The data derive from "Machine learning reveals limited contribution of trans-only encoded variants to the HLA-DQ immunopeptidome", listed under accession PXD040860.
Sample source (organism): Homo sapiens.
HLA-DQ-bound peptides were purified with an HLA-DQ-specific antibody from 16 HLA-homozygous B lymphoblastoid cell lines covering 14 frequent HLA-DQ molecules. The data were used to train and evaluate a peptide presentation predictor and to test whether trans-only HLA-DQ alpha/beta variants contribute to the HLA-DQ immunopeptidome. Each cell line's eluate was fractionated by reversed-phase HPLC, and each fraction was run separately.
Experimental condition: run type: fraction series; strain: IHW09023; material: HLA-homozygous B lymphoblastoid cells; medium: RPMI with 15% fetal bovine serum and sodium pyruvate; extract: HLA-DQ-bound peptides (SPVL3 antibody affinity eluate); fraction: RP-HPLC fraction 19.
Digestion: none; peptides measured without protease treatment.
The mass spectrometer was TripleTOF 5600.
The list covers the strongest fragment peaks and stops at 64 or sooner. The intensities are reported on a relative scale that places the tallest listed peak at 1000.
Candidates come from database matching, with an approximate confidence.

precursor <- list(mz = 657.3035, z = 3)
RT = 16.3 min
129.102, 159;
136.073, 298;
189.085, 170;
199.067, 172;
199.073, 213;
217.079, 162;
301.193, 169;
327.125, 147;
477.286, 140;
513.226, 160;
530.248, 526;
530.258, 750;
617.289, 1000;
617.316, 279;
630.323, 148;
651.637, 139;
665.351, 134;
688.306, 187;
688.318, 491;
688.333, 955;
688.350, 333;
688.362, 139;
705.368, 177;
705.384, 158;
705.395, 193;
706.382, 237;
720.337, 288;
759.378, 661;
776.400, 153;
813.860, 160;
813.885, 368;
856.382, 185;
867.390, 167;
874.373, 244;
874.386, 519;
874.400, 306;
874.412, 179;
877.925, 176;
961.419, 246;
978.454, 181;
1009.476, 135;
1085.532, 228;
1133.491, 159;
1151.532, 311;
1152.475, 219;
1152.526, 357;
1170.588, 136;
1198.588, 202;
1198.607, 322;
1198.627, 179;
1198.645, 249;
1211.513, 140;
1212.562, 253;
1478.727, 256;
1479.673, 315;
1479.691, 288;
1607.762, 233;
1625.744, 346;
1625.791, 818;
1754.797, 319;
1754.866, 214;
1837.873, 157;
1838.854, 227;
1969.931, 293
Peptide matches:
  DTQFVRFDSDAASPREE (prob. 99%)
Modified residues: none
Formula: C83H124N24O32
Theoretical neutral mass: 1968.8813 Da
Matched intensity: 38%
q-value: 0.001
Source protein: HLA class I histocompatibility antigen, B alpha chain (HLA-B, P01889)
Fragment assignments: 530.258 = y(4); 617.289 = y(5); 688.333 = y(6); 759.378 = y(7); 874.386 = y(8); 961.419 = y(9); 1478.727 = y(13); 1625.744 = y(14); 217.079 = b(2); 1009.476 = b(8); 1211.513 = b(10); 513.226 = y(4)-NH3; 856.382 = y(8)-H2O; 1607.762 = y(14)-H2O; 1837.873 = y(16)-NH3; 199.073 = b(2)-H2O; 327.125 = b(3)-H2O; 189.085 = a(2); 651.637 = precursor-NH3+++; 1838.854 = y(16)-NH3 isotope